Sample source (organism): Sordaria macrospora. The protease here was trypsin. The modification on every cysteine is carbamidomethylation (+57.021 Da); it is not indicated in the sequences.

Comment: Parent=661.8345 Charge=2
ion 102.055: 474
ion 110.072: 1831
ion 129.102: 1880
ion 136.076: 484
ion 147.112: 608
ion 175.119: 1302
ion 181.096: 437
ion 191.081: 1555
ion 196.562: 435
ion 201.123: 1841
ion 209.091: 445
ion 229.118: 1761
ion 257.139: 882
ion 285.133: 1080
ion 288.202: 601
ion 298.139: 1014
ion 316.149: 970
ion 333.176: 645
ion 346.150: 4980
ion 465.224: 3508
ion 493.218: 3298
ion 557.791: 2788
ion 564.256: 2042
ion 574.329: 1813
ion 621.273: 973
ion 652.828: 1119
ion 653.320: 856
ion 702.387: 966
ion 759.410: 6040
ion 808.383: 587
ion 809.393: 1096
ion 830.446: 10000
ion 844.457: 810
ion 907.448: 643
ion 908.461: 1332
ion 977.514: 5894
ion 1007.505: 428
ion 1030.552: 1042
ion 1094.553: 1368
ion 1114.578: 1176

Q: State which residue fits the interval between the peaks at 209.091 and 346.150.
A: Taking the difference yields 137.059, in agreement with histidine (H), residue mass 137.059.

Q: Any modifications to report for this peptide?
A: Yes, modified as follows: cyclisation to pyroglutamate on the N-terminus.

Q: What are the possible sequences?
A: [-17.0265]-QPHFAGQGQTLR [high, 99%]

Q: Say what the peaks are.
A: 110.072 [Imm-H], 175.119 [y1], 181.096 [a2], 191.081 [b2-H2O], 209.091 [b2], 257.139 [HF-CO internal], 285.133 [HF internal], 288.202 [y2], 346.150 [b3], 465.224 [a4], 493.218 [b4], 557.791 [y10 2+], 564.256 [b5], 574.329 [y5], 621.273 [b6], 652.828 [precursor-H2O 2+], 653.320 [precursor-NH3 2+], 702.387 [y6], 759.410 [y7], 830.446 [y8], 977.514 [y9], 1114.578 [y10]